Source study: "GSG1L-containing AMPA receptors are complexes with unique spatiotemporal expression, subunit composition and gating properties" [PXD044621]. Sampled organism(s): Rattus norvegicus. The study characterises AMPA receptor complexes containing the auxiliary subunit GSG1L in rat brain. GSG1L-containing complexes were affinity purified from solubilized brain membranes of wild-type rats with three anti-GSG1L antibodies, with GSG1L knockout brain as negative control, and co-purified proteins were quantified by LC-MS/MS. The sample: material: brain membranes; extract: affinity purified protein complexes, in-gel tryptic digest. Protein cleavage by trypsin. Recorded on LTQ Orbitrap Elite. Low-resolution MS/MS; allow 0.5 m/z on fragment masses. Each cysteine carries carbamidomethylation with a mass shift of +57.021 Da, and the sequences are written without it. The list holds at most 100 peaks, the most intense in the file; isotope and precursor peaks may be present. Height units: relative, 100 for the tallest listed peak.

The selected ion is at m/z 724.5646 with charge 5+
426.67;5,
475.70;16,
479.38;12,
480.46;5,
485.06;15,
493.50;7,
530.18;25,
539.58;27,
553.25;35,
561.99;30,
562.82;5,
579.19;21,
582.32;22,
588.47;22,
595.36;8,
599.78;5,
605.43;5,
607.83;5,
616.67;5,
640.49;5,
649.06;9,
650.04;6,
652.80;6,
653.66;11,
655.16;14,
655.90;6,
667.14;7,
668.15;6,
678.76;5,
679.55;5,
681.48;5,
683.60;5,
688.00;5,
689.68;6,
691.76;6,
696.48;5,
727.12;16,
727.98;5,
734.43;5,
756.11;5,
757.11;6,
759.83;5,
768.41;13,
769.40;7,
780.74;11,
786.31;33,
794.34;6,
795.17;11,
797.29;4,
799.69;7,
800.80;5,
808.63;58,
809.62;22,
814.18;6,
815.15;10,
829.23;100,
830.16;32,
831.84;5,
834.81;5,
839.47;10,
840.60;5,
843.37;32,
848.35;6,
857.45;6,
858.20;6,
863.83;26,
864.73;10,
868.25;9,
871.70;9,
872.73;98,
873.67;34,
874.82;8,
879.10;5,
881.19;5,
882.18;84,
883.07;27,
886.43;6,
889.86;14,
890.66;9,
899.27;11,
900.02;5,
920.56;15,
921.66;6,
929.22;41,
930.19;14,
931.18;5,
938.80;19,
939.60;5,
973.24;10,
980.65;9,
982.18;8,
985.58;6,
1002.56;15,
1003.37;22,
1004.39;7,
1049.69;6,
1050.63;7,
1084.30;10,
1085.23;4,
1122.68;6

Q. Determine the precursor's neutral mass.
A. Multiplying (m/z − 1.00728) by 5 gives a neutral mass of 3617.787 Da.

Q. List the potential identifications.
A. HIIDNRVHCCFYFISPFGHGLKPLDVAFMK (0.99)

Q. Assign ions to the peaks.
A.
ion	m/z
y15^2	829.23
y16^2	872.73
b13^2	882.18
b12^2	808.63
y17^2	929.22
y15^3	553.25
y16^3	582.32
b11^2	727.12
y8	920.56
y18^2	1002.56
b15^3	655.16
b4	479.38
y19^2	1084.30
y5	595.36
b8	985.58
y8 M+1	921.66
b7	848.35
b4 M+1	480.46

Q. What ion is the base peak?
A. Peak m/z 829.23 -> y15^2: the last 15 residues (PFGHGLKPLDVAFMK), charge 2+.

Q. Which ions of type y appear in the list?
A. y5, y8, y15, y16, y17, y18 and y19.

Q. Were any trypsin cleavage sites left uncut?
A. The number of missed sites is 1: after R6.

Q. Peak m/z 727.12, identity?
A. The peak at m/z 727.12 belongs to b11^2, i.e. the first 11 residues (HIIDNRVHCCF), charge 2+.